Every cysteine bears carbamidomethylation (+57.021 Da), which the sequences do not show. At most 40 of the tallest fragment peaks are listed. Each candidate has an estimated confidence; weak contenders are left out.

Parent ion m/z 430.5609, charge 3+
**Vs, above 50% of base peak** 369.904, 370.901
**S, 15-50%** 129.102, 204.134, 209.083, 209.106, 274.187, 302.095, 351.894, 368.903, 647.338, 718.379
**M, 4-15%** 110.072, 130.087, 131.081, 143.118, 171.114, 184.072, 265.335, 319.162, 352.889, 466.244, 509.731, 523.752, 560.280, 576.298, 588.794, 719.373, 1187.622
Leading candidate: LGSGASVAAEKDGK
How sure: almost certain
Elemental formula: C53H92N16O21; Theoretical neutral mass: 1288.6623 Da; Intensity explained: 29%; Backbone bonds with an ion: 7 of 13; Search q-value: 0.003; Source protein: Acetate kinase (ackA, A0A3S6QMF0); Position in protein: 207-220; Peptide ends: one end was not made by the enzyme; Order not fixed by the main ion series: S3-V7, E10-K11, G13-K14
Assignments: y1-H2O at 129.102; y1-NH3 at 130.087; a2 at 143.118; b2 at 171.114; y2 at 204.134; y3 at 319.162; y12 2+ at 560.280; y5 at 576.298; y13 2+ at 588.794; y6 at 647.338; y7 at 718.379

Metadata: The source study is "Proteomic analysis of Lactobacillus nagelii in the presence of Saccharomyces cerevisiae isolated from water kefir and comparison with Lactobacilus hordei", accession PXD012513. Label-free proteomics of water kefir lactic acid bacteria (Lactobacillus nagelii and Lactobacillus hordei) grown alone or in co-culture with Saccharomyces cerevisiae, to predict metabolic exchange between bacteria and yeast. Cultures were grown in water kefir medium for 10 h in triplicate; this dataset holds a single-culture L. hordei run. Conditions of this sample: organism: Liquorilactobacillus hordei; strain: TMW 1.1822; material: whole culture cells; treatment: none (single culture); time: 10 hour; medium: water kefir medium. The protease here was trypsin. Fragmentation by HCD; spectra measured on Q Exactive HF.